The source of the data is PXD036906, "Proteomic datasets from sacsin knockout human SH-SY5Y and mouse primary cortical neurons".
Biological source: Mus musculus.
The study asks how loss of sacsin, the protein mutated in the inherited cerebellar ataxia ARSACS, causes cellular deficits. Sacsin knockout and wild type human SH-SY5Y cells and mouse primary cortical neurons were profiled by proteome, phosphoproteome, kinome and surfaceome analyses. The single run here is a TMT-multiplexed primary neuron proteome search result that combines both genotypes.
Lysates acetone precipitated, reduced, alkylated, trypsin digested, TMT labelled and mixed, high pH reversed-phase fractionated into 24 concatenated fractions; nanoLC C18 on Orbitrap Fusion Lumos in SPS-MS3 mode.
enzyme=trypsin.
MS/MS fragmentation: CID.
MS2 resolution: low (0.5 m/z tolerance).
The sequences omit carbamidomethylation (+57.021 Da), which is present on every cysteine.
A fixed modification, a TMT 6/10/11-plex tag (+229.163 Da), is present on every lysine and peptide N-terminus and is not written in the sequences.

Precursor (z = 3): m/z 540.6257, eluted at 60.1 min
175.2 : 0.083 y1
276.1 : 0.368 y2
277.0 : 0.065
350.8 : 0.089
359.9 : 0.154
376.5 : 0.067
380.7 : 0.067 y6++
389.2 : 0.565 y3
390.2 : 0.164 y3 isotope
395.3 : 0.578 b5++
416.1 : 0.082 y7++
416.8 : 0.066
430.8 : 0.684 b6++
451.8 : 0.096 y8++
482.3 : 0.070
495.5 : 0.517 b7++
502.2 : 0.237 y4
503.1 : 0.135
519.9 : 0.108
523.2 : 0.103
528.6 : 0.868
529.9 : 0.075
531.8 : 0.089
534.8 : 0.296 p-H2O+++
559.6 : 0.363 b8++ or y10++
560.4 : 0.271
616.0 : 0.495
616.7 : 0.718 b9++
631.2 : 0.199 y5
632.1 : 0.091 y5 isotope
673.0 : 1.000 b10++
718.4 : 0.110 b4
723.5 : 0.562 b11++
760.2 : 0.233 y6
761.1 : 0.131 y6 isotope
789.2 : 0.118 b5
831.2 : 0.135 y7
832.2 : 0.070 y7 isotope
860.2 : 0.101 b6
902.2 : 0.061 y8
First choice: LCSQAAEELITR (confidence 99%)
Calculated monoisotopic mass: 1618.8551 Da; Mass error: +0.1 ppm; Matched intensity: 74%; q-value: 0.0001; Protein: Diacylglycerol kinase eta (Dgkh, D3YXJ0); Position in protein: 986-997; Observed mass: 1618.855 Da; Order not fixed by the main ion series: L1-Q4